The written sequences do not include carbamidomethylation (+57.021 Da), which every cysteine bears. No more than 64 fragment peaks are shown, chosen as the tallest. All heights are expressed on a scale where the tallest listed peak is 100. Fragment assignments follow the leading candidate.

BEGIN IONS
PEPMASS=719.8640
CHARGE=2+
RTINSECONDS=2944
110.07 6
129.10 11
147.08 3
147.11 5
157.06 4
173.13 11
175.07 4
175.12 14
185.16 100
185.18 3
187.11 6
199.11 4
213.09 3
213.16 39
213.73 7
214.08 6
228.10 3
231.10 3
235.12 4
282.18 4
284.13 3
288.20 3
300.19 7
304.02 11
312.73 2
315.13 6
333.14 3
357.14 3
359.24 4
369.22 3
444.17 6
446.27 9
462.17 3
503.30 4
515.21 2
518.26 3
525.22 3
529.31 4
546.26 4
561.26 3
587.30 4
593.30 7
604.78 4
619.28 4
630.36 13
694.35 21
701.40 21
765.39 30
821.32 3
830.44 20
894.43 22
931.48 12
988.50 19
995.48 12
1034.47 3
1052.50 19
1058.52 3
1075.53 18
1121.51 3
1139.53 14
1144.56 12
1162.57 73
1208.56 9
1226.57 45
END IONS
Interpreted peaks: 175.12 = y1 +R, 288.20 = y2 +L, 359.24 = y3 +A, 446.27 = y4 +S, 593.30 = y5 +M[+15.9949], 694.35 = y6 +T, 765.39 = y7 +A, 894.43 = y8 +E, 995.48 = y9 +T, 1052.50 = y10 +G, 1139.53 = y11 +S, 1226.57 = y12 +S, 213.16 = b2 +LV, 300.19 = b3 +S, 529.31 = y5-CH4SO, 630.36 = y6-CH4SO, 701.40 = y7-CH4SO, 830.44 = y8-CH4SO, 931.48 = y9-CH4SO, 988.50 = y10-CH4SO, 1121.51 = y11-H2O, 561.26 = y11-H2O²⁺, 1162.57 = y12-CH4SO, 1208.56 = y12-H2O, 604.78 = y12-H2O²⁺, 282.18 = b3-H2O, 369.22 = b4-H2O, 185.16 = a2, 147.08 = internal SS-CO, 157.06 = internal SS-H2O, 175.07 = internal SS, 187.11 = internal VS, 213.09 = internal TE-H2O, 231.10 = internal TE, 333.14 = internal SSGT
Call: LVSSGTEATM[+15.9949]SALR - 99%
Modified residues: oxidation on M10
Molecular formula: C58H103N17O23S
Theoretical neutral mass: 1437.7133 Da
Explained intensity: 79%
Bonds covered: 12 of 13
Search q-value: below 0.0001
Taxon: Helicobacter cinaedi

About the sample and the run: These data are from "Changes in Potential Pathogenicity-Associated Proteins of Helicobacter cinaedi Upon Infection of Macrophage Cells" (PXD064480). The sample comes from Helicobacter cinaedi CCUG 18818 = ATCC BAA-847. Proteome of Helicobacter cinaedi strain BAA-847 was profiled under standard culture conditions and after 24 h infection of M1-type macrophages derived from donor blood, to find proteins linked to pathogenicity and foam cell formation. Experimental condition: strain: ATCC BAA-847. Protein digestion was performed with trypsin. These spectra were measured on Q Exactive HF.